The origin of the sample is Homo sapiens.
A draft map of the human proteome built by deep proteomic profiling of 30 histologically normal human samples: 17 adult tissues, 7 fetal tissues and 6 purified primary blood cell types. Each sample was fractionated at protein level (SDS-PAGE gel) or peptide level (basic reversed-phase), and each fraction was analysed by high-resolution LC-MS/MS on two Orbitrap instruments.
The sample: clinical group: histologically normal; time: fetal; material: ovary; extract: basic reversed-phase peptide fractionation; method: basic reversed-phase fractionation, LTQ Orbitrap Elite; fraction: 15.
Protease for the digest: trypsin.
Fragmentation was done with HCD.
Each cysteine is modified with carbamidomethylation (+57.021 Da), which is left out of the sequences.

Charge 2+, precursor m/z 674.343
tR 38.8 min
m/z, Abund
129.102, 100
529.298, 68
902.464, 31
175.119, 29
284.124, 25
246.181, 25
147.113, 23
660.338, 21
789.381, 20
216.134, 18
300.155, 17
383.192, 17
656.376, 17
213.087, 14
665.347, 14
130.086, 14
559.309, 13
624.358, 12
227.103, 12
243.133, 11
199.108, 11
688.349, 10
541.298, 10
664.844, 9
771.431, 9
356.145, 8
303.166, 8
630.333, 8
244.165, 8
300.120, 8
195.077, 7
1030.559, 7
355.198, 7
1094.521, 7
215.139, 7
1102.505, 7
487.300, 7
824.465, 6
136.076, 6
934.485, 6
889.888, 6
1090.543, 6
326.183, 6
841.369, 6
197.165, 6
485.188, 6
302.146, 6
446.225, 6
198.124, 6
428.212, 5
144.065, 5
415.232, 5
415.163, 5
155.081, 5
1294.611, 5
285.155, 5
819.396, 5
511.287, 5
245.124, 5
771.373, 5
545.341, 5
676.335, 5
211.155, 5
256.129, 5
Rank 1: [+42.0106]-TSSKIEMPGEVK
Certainty: 99%
Alternatives: none found
PTMs: acetylation on the N-terminus
Formula: C57H98N14O21S
Monoisotopic mass: 1346.6752 Da
Source protein: Retinal dehydrogenase 2 (ALDH1A2, O94788)
Position in protein: 2-13
Taxon: Homo sapiens
Identified fragments: y1 (147.113), y2 (246.181), y5 (529.298), y6 (660.338), y7 (789.381), y8 (902.464), y9 (1030.559), b1 (144.065), b4 (446.225), b5 (559.309), b6 (688.349), b7 (819.396), b10 (1102.505), y1-H2O (129.102), y1-NH3 (130.086), y5-H2O (511.287), y7-H2O (771.373), b2-H2O (213.087), b3-H2O (300.120), b4-H2O (428.212), b5-H2O (541.298), internal PG (155.081), internal SK-H2O (198.124), internal IE-CO (215.139), internal SK (216.134), internal IE (243.133), internal PGE (284.124), internal SSK-H2O (285.155), internal SSK (303.166), internal PGEV (383.192), internal EMPG (415.163)